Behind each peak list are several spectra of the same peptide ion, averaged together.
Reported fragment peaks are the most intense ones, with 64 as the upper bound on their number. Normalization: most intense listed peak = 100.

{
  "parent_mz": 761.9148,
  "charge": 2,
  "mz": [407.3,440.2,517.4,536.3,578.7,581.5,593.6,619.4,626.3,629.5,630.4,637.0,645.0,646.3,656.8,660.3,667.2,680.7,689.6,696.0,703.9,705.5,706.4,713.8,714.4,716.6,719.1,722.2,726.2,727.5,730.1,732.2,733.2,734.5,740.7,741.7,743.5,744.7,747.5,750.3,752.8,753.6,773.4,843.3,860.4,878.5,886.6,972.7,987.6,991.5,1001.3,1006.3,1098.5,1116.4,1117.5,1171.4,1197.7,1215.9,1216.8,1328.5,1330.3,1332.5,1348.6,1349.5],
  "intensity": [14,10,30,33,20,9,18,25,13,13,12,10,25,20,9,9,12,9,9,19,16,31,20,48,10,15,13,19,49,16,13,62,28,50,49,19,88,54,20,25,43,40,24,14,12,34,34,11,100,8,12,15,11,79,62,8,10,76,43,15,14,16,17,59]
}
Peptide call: PPIVETLQQQVDR
Reliability: high
Modifications: none
Formula: C66H111N19O22
Calculated monoisotopic mass: 1521.8151 Da
Intensity explained: 43%
Bond coverage: 10 of 12
Protein match: NAD-dependent malic enzyme (mae2, P40375)
Location: 45-57
Protein's organism: Schizosaccharomyces pombe
Order taken from the database: Q10-D12
Fragment ions: 987.6 (y8); 1116.4 (y9); 1215.9 (y10); 1117.5 (y9 isotope); 713.8 (y12 2+); 752.8 (precursor-H2O 2+); 1216.8 (y10 isotope); 878.5 (b8); 886.6 (y7); 536.3 (b5); 517.4 (y4); 619.4 (b6-H2O); 750.3 (b7); 773.4 (y6); 1348.6 (b12); 1328.5 (y11); 407.3 (b4); 860.4 (b8-H2O); 1098.5 (y9-H2O); 1197.7 (y10-H2O)

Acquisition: The sample was sourced from Schizosaccharomyces pombe. The technique used to fragment the peptides was CID. Fragments were measured at unit resolution, so match them within 0.5 m/z.